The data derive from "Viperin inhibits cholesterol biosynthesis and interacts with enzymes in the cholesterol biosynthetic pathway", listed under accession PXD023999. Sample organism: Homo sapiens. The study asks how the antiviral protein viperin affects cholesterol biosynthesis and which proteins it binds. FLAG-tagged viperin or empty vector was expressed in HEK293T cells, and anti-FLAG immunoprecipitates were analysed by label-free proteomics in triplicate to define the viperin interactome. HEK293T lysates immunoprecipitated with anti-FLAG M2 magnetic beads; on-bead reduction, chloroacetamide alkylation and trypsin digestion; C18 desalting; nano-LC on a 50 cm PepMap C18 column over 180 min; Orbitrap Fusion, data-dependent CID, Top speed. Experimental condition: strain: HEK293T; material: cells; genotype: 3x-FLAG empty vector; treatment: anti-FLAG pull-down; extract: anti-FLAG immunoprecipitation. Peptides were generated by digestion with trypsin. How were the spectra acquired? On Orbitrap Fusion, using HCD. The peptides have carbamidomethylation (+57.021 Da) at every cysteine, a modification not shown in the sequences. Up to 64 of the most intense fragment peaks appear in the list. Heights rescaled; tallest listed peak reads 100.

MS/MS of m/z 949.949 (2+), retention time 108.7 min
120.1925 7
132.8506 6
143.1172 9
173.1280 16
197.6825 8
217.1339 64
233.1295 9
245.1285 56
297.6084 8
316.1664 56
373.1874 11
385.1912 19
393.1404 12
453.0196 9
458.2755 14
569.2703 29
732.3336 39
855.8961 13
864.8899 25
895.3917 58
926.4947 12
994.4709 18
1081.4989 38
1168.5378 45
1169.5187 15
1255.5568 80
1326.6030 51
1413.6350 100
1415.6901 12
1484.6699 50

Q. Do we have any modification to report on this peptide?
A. No, none.

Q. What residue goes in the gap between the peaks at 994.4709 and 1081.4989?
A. A gap of 87.0280 fits serine (S), residue mass 87.0320.

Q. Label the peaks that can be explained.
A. 143.1172 a2; 245.1285 y2-NH3; 316.1664 int. PFA; 569.2703 y5; 732.3336 y6; 855.8961 y16-H2O++; 895.3917 y7; 994.4709 y8; 1081.4989 y9; 1168.5378 y10; 1255.5568 y11; 1326.6030 y12; 1413.6350 y13; 1484.6699 y14

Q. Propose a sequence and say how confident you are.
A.
1) GIPFASASSSVYYGSYSR - 99%

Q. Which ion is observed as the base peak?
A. That's y13 at m/z 1413.6350, in other words the last 13 residues (SASSSVYYGSYSR), charge 1+.

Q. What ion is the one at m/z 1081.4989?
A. You are looking at y9 at m/z 1081.4989, which corresponds to the last 9 residues (SVYYGSYSR), charge 1+.

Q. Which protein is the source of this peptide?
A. NF-kappa-B-activating protein (NKAP, Q8N5F7), residues 89 to 106.